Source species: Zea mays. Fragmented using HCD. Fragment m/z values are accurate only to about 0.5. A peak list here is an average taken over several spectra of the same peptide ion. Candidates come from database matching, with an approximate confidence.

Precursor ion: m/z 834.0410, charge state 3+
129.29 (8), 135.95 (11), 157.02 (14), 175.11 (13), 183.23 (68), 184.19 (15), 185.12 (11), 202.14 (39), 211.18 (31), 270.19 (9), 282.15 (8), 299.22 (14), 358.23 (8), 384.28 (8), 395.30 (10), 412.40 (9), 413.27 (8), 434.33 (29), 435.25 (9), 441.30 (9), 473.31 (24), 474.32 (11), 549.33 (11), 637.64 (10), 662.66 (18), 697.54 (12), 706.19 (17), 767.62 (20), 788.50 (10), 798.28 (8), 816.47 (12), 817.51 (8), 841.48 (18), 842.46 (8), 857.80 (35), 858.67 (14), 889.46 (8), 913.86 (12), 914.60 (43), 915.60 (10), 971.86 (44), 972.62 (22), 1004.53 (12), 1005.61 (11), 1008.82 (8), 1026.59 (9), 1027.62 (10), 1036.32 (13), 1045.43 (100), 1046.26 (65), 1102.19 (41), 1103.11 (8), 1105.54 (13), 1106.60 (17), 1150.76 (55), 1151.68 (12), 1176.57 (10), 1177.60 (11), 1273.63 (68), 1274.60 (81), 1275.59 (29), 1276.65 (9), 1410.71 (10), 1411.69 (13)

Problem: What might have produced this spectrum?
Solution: SNPLFDISTDHPATYYEDMQR (99%)

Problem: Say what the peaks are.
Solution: 175.11 [y1], 202.14 [b2], 282.15 [b3-17], 299.22 [b3], 384.28 [a4], 395.30 [b4-17], 434.33 [y3], 435.25 [y3 isotope], 549.33 [y4], 637.64 [y10(2+)], 706.19 [y11(2+)], 841.48 [y6], 842.46 [y6 isotope], 857.80 [y14(2+)], 913.86 [y15(2+)], 971.86 [y16(2+)], 1004.53 [y7], 1045.43 [y17(2+)], 1105.54 [y8], 1176.57 [y9], 1273.63 [y10], 1410.71 [y11]

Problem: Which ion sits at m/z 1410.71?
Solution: m/z 1410.71: y11, the last 11 residues (HPATYYEDMQR), charge 1+.

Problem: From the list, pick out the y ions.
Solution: y1, y3, y4, y6, y7, y8, y9, y10, y11, y14, y15, y16 and y17.